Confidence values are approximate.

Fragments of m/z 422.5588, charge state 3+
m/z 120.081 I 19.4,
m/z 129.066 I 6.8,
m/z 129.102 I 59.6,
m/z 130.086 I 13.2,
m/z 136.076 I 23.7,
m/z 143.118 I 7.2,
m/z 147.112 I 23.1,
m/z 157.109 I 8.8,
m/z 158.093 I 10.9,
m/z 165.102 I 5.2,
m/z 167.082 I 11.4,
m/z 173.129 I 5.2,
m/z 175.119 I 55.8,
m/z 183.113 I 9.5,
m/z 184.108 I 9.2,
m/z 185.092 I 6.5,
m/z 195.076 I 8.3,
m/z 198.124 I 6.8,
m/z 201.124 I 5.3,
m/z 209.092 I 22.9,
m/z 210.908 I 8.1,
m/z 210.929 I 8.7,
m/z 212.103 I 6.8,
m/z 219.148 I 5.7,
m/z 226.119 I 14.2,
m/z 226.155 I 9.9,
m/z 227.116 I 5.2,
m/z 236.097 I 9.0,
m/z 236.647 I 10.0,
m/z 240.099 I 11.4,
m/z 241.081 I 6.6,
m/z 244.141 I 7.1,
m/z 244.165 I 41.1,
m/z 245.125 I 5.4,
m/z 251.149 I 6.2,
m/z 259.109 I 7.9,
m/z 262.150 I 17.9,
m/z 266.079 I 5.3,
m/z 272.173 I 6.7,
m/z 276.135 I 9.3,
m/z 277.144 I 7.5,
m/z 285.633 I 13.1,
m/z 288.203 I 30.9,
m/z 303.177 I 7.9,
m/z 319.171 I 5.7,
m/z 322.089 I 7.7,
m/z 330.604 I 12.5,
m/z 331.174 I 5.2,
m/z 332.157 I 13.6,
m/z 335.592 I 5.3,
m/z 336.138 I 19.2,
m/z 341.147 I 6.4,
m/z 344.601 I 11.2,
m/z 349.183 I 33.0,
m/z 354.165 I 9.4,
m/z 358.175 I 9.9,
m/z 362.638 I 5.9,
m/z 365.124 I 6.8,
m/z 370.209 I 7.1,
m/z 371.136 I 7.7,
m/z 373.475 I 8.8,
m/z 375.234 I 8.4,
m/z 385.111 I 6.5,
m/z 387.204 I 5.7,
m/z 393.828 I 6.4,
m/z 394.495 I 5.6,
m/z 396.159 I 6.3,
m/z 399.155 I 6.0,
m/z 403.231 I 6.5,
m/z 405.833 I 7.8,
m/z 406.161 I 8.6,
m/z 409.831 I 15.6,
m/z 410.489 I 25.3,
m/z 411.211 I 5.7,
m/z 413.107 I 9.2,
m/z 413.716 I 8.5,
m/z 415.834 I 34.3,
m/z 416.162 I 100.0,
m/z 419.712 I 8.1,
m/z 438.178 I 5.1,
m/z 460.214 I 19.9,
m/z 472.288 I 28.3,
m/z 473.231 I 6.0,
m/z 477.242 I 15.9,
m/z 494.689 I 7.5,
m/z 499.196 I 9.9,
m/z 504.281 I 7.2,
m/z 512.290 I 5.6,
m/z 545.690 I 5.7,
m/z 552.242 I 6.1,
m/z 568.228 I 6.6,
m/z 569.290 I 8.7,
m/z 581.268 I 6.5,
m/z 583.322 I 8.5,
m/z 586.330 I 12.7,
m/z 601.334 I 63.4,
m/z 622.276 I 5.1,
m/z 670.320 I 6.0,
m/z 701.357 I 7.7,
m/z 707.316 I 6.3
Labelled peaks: 175.119 [y1 +R], 262.150 [y2 +S], 375.234 [y3 +I], 472.288 [y4 +P], 236.647 [y4++], 586.330 [y5 +N], 701.357 [y6 +D], 419.712 [y7++ +H], 569.290 [y10++ +GIE], 157.109 [y1-H2O], 158.093 [y1-NH3], 244.141 [y2-H2O], 245.125 [y2-NH3], 332.157 [b6-NH3++]
Peptide call: KGIEHDNPISR (almost certain)
Theoretical neutral mass: 1264.6524 Da
Precursor error: +1.7 ppm
Backbone bonds with an ion: 8 of 10
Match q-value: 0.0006
Protein's organism: Homo sapiens
Precursor neutral mass: 1264.655 Da
Order not fixed by the main ion series: G2-E4

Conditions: The specimen is from Homo sapiens. Experimental condition: strain: HBMEC (human brain microvascular endothelial cells). Protein cleavage by trypsin. Precursors were fragmented using HCD; instrument: Q Exactive HF.